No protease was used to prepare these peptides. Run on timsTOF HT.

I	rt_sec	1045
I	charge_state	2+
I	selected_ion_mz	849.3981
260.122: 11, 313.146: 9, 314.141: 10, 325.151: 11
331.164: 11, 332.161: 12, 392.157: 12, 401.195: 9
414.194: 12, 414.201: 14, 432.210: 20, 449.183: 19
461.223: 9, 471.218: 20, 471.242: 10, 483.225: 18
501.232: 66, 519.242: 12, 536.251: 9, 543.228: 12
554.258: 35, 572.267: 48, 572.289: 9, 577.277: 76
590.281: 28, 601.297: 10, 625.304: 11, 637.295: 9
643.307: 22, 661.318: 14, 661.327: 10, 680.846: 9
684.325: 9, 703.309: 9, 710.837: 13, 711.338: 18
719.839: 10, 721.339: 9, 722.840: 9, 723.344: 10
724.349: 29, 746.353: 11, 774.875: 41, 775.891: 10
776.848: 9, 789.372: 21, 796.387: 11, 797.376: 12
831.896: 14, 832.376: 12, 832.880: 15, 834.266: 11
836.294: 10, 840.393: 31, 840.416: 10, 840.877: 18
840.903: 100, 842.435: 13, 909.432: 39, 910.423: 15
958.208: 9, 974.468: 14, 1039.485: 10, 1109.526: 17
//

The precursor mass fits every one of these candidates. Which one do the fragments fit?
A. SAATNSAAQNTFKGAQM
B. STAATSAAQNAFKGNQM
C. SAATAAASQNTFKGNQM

STAATSAAQNAFKGNQM, option B.

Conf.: 0.99
Peak identities: y3 (392.157) | y4 (449.183) | y5 (577.277) | y6 (724.349) | y8 (909.432) | y13^2+ (684.325) | y14^2+ (719.839) | b3 (260.122) | b4 (331.164) | b5 (432.210) | b6 (519.242) | b7 (590.281) | b8 (661.318) | b9 (789.372) | b11 (974.468) | b13^2+ (625.304) | b15^2+ (710.837) | b16^2+ (774.875) | y14-NH3^2+ (711.338) | y15-H2O^2+ (746.353) | y16-NH3^2+ (797.376) | b4-H2O (313.146) | b5-H2O (414.201) | b6-H2O (501.232) | b7-H2O (572.267) | b8-H2O (643.307) | precursor-H2O^2+ (840.393) | precursor-NH3^2+ (840.877)